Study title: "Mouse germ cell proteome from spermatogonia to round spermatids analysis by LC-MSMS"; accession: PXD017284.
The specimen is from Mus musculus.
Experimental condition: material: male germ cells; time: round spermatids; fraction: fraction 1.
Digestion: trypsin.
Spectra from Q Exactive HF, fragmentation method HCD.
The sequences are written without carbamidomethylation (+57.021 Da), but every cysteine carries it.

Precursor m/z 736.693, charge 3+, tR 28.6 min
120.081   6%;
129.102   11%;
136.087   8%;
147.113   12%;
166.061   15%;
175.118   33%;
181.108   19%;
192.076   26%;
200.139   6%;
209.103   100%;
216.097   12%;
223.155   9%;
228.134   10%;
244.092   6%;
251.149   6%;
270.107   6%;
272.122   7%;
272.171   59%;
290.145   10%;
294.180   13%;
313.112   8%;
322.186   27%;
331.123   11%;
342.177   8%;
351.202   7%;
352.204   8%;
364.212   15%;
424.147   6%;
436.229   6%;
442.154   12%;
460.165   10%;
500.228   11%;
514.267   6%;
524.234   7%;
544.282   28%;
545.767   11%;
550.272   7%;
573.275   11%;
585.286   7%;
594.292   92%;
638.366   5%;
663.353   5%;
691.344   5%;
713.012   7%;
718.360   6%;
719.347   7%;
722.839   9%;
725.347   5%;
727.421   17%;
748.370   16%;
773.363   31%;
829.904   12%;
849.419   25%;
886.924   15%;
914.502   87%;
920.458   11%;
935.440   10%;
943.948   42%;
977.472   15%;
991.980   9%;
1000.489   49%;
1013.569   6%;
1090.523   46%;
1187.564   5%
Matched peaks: 175.12 y1 | 181.11 a2 | 200.14 LN-CO internal | 209.10 b2 | 223.16 HL-CO internal | 228.13 LN internal | 244.09 GGE internal | 251.15 HL internal | 272.17 y2 | 322.19 b3 | 331.12 SGGE internal | 342.18 LNN internal | 364.21 y6++ | 436.23 b4 | 514.27 y9++ | 550.27 b5 | 663.35 b6 | 713.01 y20+++ | 722.84 y14++ | 727.42 y6 | 773.36 y15++ | 829.90 y16++ | 886.92 y17++ | 920.46 b9-H2O | 935.44 y18-NH3++ | 943.95 y18++ | 977.47 b10-H2O | 991.98 y19-NH3++ | 1000.49 y19++
Potential peptides: {"AHLNNITSSGGEQGDGLREPR": "99%"}
Chemical formula: C89H146N32O34 | Matched intensity: 50% | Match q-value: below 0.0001 | Protein: Spindle and centriole-associated protein 1 (Spice1, Q8C804)